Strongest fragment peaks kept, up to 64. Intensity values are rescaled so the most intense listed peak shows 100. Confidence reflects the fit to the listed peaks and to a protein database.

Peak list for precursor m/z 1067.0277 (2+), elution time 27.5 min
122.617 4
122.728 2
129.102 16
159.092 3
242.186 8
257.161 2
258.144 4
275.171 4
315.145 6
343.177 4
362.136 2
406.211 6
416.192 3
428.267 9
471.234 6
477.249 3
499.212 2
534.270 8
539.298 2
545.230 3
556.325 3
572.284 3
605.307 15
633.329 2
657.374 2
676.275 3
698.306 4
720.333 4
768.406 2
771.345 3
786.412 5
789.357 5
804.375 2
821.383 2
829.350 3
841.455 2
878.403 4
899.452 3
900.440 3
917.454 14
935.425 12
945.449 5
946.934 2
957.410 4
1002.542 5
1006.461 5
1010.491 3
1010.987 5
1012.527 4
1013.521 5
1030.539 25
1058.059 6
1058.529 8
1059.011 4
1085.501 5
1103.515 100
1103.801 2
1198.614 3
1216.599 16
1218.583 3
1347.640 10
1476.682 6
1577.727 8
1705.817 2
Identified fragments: 275.171 y2+, 406.211 y3+, 477.249 y4+, 534.270 y5+, 605.307 y6+, 720.333 y7+, 821.383 y8+, 878.403 y9+, 935.425 y10+, 1006.461 y11+, 1103.515 y12+, 1216.599 y13+, 1347.640 y14+, 1476.682 y15+, 1577.727 y16+, 1010.491 y19++, 242.186 b2+, 428.267 b3+, 556.325 b4+, 657.374 b5+, 786.412 b6+, 917.454 b7+, 1030.539 b8+, 129.102 y1-H2O+, 257.161 y2-H2O+, 258.144 y2-NH3+, 1085.501 y12-H2O+, 539.298 b4-NH3+, 768.406 b6-H2O+, 899.452 b7-H2O+, 1012.527 b8-H2O+, 1013.521 b8-NH3+, 1002.542 a8+, 315.145 internal WQ, 362.136 internal TEM, 416.192 internal WQT, 499.212 internal PAGGTD, 159.092 W immonium, 1010.987 y19++ isotope
Possible peptides: {"IKWQTEMLPAGGTDAGAMQK": 0.99}
Precursor error: +0.7 ppm
Bond coverage: 18 of 19
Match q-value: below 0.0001
Protein: Peptidase M42 family protein (Amuc_0867, B2UQG5)
Position in protein: 280-299
Order taken from the database: Q19-K20

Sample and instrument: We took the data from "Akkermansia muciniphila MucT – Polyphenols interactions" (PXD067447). The sample under study is from Akkermansia muciniphila ATCC BAA-835. The sample: strain: MucT (ATCC BAA-835); material: cells; medium: basal medium; treatment: vehicle control; time: 21 h. Proteolysis was carried out with trypsin. The mass spectrometer used was Orbitrap Exploris 480, with HCD as the fragmentation method.